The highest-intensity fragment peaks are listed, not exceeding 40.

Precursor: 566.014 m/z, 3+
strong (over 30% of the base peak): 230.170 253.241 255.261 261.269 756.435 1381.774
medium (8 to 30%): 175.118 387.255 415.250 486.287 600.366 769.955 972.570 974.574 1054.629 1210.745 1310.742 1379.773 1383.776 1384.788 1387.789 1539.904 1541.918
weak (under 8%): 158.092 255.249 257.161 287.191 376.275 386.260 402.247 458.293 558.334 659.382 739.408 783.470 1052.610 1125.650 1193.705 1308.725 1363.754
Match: [+229.1629]-GGAAPK[+229.1629]PTGVGAVR
Confidence: 99%
Modified residues: a TMT 6/10/11-plex tag on the N-terminus and a TMT 6/10/11-plex tag on K6; Backbone bonds with an ion: 8 of 13; Protein match: LIM domain-binding protein 3 (MGAL_10B062920, A0A8B6DNG4); Neutral mass: 1695.020 Da
Assigned peaks: y8 756.435, whole tag 230.170, y1 175.118, b4 486.287, y10 1210.745, b3 415.250, a3 387.255, a4 458.293, y6 558.334, y2-NH3 257.161, b1 287.191, y1-NH3 158.092, y7 659.382, y8-NH3 739.408, y4 402.247

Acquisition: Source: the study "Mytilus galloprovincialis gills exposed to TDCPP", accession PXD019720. The analysed material came from Mytilus galloprovincialis. The sample: run type: fraction series; material: gills; mixed conditions: control, solvent control (acetone) and TDCPP 10 µg/L at 7 and 28 days; extract: high pH reversed-phase peptide fraction; fraction: fraction 7. The sample was digested using trypsin. MS used: LTQ Orbitrap Elite.